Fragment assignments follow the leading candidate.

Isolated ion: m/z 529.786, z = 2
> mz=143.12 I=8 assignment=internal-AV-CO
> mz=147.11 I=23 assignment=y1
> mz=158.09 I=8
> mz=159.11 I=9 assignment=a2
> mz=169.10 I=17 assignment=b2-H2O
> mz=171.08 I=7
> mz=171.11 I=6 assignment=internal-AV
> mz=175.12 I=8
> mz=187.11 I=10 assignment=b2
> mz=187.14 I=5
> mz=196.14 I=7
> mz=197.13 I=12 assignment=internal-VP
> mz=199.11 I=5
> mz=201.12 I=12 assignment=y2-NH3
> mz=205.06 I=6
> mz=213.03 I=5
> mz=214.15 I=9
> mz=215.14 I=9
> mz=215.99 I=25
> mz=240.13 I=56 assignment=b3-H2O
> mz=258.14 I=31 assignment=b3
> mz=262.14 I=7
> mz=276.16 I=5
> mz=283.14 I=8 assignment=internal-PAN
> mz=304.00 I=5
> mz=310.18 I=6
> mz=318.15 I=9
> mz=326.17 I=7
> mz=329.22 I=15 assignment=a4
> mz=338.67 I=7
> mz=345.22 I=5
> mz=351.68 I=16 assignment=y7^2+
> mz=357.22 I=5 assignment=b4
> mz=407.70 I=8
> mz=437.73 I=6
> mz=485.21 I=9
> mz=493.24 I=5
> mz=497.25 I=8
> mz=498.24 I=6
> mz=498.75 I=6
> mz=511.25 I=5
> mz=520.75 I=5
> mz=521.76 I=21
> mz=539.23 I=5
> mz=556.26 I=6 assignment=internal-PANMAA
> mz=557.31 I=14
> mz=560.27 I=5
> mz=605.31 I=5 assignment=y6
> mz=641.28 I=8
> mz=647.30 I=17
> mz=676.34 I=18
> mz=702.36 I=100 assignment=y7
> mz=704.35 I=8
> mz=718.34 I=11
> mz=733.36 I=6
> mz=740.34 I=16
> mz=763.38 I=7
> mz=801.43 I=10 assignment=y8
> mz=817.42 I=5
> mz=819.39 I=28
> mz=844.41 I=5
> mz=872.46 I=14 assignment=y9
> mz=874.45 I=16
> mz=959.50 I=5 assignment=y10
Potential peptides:
1. VSAVPANMAAK: secure, 99%
PTMs: none
Elemental formula: C45H79N13O14S
Theoretical neutral mass: 1057.5590 Da
Matched intensity: 48%
Bonds covered: 6 of 10
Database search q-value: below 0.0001
From protein: Zinc finger RNA-binding protein (ZFR, A0AAA9RZ48)
Position in protein: 485-495
Organism: Bos taurus
Neutral mass: 1057.557 Da
Order not fixed by the main ion series: A6-A10

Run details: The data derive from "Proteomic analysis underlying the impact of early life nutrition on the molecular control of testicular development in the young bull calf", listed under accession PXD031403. Species: Bos taurus. The peptides result from digestion with trypsin. Instrument: Q Exactive (fragmentation by HCD).